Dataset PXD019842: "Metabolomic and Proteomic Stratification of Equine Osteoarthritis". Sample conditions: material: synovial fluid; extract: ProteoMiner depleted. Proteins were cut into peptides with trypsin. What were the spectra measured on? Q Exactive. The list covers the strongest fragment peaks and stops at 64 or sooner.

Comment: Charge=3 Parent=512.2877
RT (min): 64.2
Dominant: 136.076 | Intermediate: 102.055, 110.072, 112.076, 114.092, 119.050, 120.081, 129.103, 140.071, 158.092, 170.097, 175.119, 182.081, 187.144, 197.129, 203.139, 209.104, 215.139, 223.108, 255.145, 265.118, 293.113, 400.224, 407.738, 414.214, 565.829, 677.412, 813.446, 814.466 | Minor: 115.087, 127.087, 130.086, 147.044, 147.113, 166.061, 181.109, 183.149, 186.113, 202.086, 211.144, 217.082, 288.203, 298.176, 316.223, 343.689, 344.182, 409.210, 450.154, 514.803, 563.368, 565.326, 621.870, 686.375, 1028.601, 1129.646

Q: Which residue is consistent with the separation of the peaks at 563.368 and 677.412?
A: Observed 114.044, residue mass 114.043, matched to asparagine (N).

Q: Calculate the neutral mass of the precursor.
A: Subtract 1.00728 from the m/z and multiply the result by 3: 1533.841 Da.

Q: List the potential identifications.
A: YEITTIHNLFRK, very high

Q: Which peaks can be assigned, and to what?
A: 147.113 y1 +K, 563.368 y4 +LFR, 677.412 y5 +N, 814.466 y6 +H, 407.738 y6²⁺, 1028.601 y8 +TI, 514.803 y8²⁺, 1129.646 y9 +T, 565.326 y9²⁺, 621.870 y10²⁺ +I, 293.113 b2 +YE, 129.103 y1-H2O, 130.086 y1-NH3, 265.118 a2, 187.144 int IT-CO, 197.129 int IT-H2O, 215.139 int IT, 344.182 int EIT, 102.055 imm E, 110.072 imm H, 120.081 imm F, 136.076 imm Y, 565.829 y9²⁺ isotope

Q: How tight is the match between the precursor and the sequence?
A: theoretical_mz=512.2841; error=+7.1 ppm.